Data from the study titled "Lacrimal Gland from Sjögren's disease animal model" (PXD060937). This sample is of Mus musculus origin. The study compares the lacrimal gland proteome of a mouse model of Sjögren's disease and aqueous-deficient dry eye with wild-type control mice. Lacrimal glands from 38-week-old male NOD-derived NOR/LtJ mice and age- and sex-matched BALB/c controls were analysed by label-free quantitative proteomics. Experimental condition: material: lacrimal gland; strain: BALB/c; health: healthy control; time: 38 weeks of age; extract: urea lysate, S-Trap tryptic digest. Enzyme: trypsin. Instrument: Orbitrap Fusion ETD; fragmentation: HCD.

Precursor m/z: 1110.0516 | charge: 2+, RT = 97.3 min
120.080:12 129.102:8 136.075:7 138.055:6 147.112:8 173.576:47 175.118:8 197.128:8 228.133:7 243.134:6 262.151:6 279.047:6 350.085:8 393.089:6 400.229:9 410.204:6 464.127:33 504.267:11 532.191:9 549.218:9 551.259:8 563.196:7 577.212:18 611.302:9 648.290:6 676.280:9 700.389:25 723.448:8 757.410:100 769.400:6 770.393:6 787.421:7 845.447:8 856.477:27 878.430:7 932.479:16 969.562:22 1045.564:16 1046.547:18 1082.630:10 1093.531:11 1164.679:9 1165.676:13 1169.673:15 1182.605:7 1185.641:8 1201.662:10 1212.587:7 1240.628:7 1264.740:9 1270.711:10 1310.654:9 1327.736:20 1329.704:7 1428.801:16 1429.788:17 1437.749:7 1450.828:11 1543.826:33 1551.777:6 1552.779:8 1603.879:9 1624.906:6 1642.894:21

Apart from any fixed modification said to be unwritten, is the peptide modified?
Modified: yes (methylthio (MMTS) blocking on C3).

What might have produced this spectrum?
GGC[Methylthio]EAIVDTGTSLLVGPVEEVK
Confidence in the match: almost certain, 99%

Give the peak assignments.
y1+ at 147.112 | y4+ at 504.267 | y6+ at 700.389 | y7+ at 757.410 | y8+ at 856.477 | y9+ at 969.562 | y11+ at 1169.673 | y13+ at 1327.736 | y14+ at 1428.801 | y15+ at 1543.826 | y16+ at 1642.894 | b4+ at 393.089 | b5+ at 464.127 | b6+ at 577.212 | b7+ at 676.280 | y1-H2O+ at 129.102 | a6+ at 549.218 | internal PV at 197.128 | internal C[Methylthio]E at 279.047 | internal C[Methylthio]EA at 350.085

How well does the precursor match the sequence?
The theoretical m/z is 1110.0503, which gives an error of +1.1 ppm.

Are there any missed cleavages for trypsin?
None.